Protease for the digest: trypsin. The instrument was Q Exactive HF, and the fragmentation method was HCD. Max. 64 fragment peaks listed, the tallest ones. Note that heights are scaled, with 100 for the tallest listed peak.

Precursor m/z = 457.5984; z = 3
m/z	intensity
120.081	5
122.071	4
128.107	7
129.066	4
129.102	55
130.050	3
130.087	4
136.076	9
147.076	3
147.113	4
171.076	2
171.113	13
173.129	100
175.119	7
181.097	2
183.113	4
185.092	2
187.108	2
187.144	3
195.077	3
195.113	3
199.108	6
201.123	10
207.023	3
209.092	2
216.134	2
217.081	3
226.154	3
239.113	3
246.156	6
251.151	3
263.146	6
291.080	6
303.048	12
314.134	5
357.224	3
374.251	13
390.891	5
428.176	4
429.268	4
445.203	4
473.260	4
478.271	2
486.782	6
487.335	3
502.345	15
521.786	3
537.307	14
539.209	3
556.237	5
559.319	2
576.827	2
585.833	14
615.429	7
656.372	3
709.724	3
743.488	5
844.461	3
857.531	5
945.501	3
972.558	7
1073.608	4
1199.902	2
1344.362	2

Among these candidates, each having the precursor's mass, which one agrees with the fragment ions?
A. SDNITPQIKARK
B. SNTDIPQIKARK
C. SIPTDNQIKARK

C, namely SIPTDNQIKARK. Matched fragment ions of the b and y series: 5 for A, 5 for B and 13 for C.

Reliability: almost certain
Annotation: a2 at 173.129; y1-H2O at 129.102; y4 at 502.345; y10++ at 585.833; y9++ at 537.307; PT-CO internal at 171.113; y3 at 374.251; b2 at 201.123; y5 at 615.429; y8 at 972.558; PT internal at 199.108; y8++ at 486.782; PTD internal at 314.134; y7 at 857.531; y6 at 743.488; PTDNQ internal at 556.237; y10+++ at 390.891; y1 at 147.113; y1-NH3 at 130.087; PTDN internal at 428.176; y9 at 1073.608; b2-H2O at 183.113; y7++ at 429.268; TD internal at 217.081; y3-NH3 at 357.224; y8-NH3++ at 478.271; PT-H2O internal at 181.097; y10-H2O++ at 576.827